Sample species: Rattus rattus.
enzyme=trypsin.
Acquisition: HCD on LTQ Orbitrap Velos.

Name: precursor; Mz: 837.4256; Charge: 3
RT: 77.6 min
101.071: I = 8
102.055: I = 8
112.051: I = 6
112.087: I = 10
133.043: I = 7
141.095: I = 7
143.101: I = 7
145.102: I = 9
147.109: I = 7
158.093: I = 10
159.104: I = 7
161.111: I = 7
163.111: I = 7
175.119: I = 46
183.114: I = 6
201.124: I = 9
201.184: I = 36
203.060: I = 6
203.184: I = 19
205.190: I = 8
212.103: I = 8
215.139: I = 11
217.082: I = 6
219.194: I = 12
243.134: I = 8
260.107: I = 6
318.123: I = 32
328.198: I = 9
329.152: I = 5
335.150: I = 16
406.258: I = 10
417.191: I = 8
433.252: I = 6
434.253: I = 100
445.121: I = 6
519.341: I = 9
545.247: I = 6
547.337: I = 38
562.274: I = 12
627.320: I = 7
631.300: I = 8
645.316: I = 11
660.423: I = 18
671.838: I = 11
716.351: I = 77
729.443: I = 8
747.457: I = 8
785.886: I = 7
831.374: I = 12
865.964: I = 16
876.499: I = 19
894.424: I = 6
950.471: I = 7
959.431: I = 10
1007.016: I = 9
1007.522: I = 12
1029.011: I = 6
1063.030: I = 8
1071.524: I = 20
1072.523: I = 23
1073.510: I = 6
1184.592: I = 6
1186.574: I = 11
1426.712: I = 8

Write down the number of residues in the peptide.
Length: 18 residues.

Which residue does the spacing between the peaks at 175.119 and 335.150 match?
The residue matching the gap of 160.031 is cysteine (C) with carbamidomethylation, residue mass 160.031.

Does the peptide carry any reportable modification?
Yes - an iTRAQ 8-plex tag on the N-terminus, oxidation on M14 and carbamidomethylation on C17.

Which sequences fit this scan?
(+304.21)-EILSEVERNLQDAM(+15.99)QVC(+57.02)R
Posterior probability: 0.99

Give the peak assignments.
b1+ 434.25, y6-CH4SO+ 716.35, y1+ 175.12, b2+ 547.34, y2-NH3+ 318.12, y9-CH4SO+ 1072.52, b5+ 876.50, b3+ 660.42, y2+ 335.15, b12++ 865.96, y4+ 562.27, y7-CH4SO+ 831.37, y5-CH4SO+ 645.32, y10-CH4SO+ 1186.57, y8-CH4SO+ 959.43, y1-NH3+ 158.09, immonium R-NH3 112.09, a1+ 406.26, int. LS 201.12, a2+ 519.34, y3-NH3+ 417.19, immonium E 102.06, immonium Q 101.07, b4-H2O+ 729.44, b4+ 747.46, immonium C(cam) 133.04, y9-CH4SO+ 13C 1073.51, int. SE 217.08, y4-NH3+ 545.25, int. VC(+57.02) 260.11, int. LS-H2O 183.11

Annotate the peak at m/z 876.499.
m/z 876.499 is labelled b5+, which refers to the first 5 residues (EILSE), charge 1+.

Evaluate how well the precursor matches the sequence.
The m/z calculates to 837.4263, so the error is -0.9 ppm.

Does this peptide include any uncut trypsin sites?
The missed-cleavage count is 1, with no cut after R8.